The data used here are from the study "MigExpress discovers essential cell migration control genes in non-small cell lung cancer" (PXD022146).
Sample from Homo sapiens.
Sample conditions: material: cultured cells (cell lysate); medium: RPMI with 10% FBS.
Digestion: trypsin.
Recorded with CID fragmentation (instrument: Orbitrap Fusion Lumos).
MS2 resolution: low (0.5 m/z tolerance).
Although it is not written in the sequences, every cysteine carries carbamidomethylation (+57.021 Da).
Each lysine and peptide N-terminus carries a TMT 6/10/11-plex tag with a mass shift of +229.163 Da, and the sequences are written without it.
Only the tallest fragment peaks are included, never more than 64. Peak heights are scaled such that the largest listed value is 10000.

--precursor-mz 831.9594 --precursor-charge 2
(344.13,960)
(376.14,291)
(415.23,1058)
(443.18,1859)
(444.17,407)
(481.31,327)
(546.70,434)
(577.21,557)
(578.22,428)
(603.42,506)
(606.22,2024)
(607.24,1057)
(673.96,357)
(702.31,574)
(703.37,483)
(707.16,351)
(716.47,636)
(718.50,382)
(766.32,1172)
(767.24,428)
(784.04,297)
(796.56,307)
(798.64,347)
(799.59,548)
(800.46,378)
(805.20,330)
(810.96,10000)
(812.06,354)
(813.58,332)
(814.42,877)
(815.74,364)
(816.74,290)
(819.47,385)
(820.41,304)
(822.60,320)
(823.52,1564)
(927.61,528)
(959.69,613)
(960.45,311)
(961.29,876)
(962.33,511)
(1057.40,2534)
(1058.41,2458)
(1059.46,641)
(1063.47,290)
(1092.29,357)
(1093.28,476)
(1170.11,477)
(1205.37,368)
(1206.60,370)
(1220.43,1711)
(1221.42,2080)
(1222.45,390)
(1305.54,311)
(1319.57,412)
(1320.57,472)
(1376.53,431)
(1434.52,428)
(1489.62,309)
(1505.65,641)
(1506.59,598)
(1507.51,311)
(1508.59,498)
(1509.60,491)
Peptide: NVYPEEMIVALR, probability 99%
Modifications: only the fixed ones; Chemical formula: C72[13C]4H124N17[15N]O21S; Calculated mass: 1661.9014 Da; Explained intensity: 30%; Bond coverage: 6 of 11; Stretches of unproven order: P4-E6, V9-R12
Fragment ions: b1 344.13; a2 415.23; b2 443.18; b2+i 444.17; b3 606.22; b3+i 607.24; y6 702.31; b5-H2O or y7-NH3 814.42; b6 961.29; b6+i 962.33; y9 1057.40; b7 1092.29; b8 1205.37; y10 1220.43; y11 1319.57